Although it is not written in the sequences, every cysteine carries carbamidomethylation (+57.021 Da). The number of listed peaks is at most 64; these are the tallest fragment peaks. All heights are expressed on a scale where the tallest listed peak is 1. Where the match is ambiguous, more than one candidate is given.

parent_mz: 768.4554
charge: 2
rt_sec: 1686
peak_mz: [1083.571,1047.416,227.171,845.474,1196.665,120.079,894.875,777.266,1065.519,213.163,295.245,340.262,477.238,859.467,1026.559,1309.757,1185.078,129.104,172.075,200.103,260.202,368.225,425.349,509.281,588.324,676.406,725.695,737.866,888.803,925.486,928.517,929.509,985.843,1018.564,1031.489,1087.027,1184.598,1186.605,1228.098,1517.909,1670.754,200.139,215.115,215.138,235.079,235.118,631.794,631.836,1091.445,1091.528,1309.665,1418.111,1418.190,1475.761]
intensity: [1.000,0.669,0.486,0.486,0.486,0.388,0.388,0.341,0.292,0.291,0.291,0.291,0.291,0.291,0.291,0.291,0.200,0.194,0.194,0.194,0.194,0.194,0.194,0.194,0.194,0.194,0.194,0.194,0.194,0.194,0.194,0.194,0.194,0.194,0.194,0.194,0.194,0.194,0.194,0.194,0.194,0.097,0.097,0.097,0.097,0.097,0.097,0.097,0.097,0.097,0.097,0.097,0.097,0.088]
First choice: LLIIGTTSQYSVLK
Reliability: 0.90
Molecular formula: C71H122N16O21
Calculated mass: 1534.8970 Da
Error: -0.5 ppm
Bonds covered: 6 of 13
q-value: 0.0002
Order not shown by the fragments: T7-V12, L13-K14
Peak annotations: 1083.571: y10, 227.171: b2, 1196.665: y11, 340.262: b3, 1026.559: y9, 1309.757: y12, 129.104: y1-H2O, 260.202: y2, 925.486: y8

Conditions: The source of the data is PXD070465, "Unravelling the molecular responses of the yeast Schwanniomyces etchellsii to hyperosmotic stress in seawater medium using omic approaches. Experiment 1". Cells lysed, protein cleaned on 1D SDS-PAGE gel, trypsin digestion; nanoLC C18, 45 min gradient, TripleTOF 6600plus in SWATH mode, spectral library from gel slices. Experimental condition: organism: Schwanniomyces etchellsii; strain: CECT 11406; material: yeast cells. The proteins were cleaved with trypsin. MS instrument: TripleTOF 6600+.